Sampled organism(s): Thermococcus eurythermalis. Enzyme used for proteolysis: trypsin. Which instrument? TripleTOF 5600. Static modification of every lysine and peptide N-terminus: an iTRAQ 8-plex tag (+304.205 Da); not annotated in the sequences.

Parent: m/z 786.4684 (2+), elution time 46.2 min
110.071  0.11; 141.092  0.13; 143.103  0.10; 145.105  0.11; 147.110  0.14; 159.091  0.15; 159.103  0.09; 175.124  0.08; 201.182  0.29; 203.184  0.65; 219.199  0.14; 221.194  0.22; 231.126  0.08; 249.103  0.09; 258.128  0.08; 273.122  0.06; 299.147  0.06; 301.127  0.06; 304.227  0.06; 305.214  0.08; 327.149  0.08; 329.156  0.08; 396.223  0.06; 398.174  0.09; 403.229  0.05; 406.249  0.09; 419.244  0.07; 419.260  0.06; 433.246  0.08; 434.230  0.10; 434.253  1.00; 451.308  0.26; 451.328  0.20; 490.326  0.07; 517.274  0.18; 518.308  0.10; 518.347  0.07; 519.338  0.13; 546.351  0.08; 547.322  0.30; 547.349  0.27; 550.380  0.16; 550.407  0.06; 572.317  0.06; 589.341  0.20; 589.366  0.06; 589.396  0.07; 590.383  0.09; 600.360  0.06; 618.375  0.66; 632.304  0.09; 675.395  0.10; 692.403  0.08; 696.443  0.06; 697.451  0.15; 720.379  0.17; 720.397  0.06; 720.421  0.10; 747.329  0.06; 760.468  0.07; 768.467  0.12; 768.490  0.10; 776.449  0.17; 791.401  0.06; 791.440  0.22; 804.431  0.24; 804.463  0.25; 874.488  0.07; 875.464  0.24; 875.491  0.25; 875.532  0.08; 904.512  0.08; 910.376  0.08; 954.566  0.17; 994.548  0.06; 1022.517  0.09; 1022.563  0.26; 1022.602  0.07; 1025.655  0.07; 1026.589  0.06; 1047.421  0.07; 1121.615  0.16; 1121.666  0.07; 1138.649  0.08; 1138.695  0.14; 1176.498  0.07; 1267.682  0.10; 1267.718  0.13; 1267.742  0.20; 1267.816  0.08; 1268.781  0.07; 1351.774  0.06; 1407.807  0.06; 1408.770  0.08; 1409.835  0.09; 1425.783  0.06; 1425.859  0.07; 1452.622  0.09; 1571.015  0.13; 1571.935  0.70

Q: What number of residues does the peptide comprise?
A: Length: 8 residues.

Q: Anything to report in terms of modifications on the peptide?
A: No.

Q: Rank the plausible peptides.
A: ELAWAFVK
ID confidence: 99%

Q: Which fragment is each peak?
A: 434.253: b(1), 1571.935: prec, 618.375: b(3), 547.349: b(2), 451.308: y(1), 1022.563: b(6), 875.491: b(5), 804.463: b(4), 954.566: y(5), 776.449: a(4), 1121.615: b(7), 550.380: y(2), 697.451: y(3), 159.091: Imm-W, 1138.695: y(7), 519.338: a(2), 768.490: y(4), 406.249: a(1), 590.383: a(3), 329.156: AWA internal, 305.214: tag ion, 1121.666: y(7)-NH3, 600.360: b(3)-H2O